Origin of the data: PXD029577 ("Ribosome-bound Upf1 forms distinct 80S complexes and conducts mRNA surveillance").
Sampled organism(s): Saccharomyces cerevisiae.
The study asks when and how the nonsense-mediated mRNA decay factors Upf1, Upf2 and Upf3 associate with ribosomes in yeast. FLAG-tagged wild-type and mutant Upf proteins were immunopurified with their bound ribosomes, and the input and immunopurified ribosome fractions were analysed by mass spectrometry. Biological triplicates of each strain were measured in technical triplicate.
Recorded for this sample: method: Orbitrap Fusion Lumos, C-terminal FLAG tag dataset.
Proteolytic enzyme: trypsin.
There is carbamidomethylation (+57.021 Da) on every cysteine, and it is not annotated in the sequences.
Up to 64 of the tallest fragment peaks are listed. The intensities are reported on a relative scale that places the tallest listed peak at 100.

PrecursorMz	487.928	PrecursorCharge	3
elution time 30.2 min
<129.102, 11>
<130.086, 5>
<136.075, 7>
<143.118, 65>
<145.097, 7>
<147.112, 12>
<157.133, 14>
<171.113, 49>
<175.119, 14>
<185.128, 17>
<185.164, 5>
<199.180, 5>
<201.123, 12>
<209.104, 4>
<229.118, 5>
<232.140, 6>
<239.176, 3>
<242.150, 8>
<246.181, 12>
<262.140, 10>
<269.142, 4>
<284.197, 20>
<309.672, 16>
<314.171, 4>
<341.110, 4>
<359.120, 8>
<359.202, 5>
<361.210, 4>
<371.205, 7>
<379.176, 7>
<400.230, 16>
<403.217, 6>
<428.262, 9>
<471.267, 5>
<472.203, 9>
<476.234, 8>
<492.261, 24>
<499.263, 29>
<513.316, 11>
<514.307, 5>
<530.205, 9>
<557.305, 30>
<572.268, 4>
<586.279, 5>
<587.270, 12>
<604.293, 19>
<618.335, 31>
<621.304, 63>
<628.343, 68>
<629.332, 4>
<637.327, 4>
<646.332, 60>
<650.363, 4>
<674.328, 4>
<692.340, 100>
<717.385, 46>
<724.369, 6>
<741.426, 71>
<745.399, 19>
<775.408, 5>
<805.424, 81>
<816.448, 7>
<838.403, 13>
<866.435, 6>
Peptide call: VRDQFVLQDDVK 0.99
Theoretical neutral mass: 1460.7623 Da | Share of listed intensity explained: 27% | Backbone bonds with an ion: 9 of 11 | Source protein: Eukaryotic translation initiation factor 3 subunit B (PRT1, P06103) | Observed mass: 1460.762 Da
Ions assigned:
147.112,y1
246.181,y2
361.210,y3
476.234,y4
604.293,y5
717.385,y6
816.448,y7
371.205,b3
499.263,b4
646.332,b5
745.399,b6
129.102,y1-H2O
130.086,y1-NH3
586.279,y5-H2O
587.270,y5-NH3
471.267,a4
618.335,a5
359.120,int QDD
472.203,int LQDD